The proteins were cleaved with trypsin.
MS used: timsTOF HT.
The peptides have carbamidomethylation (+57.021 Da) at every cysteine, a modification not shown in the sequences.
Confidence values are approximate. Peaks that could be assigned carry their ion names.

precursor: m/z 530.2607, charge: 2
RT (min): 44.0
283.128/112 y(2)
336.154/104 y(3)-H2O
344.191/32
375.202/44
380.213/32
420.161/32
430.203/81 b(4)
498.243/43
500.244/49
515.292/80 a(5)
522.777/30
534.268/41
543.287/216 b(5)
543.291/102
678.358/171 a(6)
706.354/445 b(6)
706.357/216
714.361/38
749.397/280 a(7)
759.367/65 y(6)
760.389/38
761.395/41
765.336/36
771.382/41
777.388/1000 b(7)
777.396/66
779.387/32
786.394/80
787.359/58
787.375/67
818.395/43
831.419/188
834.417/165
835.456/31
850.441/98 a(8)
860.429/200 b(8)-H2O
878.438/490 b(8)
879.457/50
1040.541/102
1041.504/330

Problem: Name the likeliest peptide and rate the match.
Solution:
1. SRGELYATY	99%